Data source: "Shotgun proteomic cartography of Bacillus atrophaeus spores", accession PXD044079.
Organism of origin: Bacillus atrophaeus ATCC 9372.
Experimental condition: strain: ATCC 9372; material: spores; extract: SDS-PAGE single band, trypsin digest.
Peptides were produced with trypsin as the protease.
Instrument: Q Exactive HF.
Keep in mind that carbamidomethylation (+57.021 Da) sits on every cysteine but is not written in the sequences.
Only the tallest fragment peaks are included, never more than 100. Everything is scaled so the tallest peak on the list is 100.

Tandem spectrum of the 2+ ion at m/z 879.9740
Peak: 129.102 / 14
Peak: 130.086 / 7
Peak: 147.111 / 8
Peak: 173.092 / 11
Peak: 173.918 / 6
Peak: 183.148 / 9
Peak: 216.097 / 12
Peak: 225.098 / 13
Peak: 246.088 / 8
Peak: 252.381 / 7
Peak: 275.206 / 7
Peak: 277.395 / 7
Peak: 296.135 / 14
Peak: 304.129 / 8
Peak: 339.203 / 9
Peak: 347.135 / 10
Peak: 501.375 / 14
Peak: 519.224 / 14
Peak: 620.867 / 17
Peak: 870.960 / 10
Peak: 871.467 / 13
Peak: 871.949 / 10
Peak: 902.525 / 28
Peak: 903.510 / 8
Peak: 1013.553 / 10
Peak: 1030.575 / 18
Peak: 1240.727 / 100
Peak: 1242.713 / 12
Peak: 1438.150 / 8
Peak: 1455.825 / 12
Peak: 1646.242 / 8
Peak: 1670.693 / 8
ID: TAMNTPIQGSAADIIKK 0.99
Calculated monoisotopic mass: 1757.9346 Da | Error: -0.6 ppm | Explained intensity: 75% | Cleavages seen: 8 of 16 | Protein match: DNA polymerase I (polA, A0ABN3ZCW4) | Protein positions: 794-810 | Observed mass: 1757.933 Da
Peak identities: 1240.727 y12, 902.525 y9, 1030.575 y10, 620.867 y12++, 501.375 y4, 129.102 y1-H2O, 519.224 b5, 871.467 precursor-NH3++, 216.097 int(NT), 1455.825 y14, 173.092 b2, 347.135 int(MNT), 1013.553 y10-NH3, 870.960 precursor-H2O++, 339.203 int(PIQ), 147.111 y1, 304.129 b3, 246.088 int(MN), 275.206 y2, 130.086 y1-NH3